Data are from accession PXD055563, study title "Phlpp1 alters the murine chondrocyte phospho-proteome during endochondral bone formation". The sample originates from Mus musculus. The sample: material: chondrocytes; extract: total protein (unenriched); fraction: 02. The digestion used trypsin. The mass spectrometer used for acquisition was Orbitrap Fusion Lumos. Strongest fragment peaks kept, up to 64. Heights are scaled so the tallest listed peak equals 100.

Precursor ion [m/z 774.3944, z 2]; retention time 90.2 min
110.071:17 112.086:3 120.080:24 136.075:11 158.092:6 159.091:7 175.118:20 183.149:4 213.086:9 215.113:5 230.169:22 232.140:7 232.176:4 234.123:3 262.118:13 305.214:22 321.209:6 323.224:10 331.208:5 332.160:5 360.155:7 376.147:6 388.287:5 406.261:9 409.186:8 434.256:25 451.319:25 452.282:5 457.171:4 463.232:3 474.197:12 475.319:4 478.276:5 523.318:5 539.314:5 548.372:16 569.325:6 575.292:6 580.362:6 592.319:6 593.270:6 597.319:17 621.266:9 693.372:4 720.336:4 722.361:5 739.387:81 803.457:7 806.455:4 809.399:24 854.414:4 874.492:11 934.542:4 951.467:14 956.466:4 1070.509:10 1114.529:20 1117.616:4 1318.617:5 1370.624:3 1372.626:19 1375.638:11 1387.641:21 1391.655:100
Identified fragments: 175.118 y1, 232.140 y2, 331.208 y3, 478.276 y4, 592.319 y5, 739.387 y6, 854.414 y7, 951.467 y8, 1114.529 y9, 434.256 b1, 597.319 b2, 809.399 b4, 956.466 b5, 1070.509 b6, 158.092 y1-17, 215.113 y2-17, 575.292 y5-17, 722.361 y6-17, 406.261 a1, 569.325 a2, 213.086 int. PD, 234.123 int. FN-28, 262.118 int. FN, 360.155 int. PDF, 376.147 int. YPD, 409.186 int. FNF, 474.197 int. PDFN, 621.266 int. PDFNF, 720.336 int. PDFNFV, 112.086 immonium R-17, 120.080 immonium F, 136.075 immonium Y, 305.214 tag ion
Peptide: [+304.2071]-EYPDFNFVGR
Certainty: near certain
Could also be: nothing close
Formula: C66[13C]7H103N15[15N]2O20
Theoretical neutral mass: 1546.7741 Da
Explained intensity: 54%
Cleavages seen: 9 of 9
From protein: KH domain-containing RNA-binding protein QKI (Qki, Q9QYS9)
Location: 92-101
Taxon: Mus musculus
Order not fixed by the main ion series: none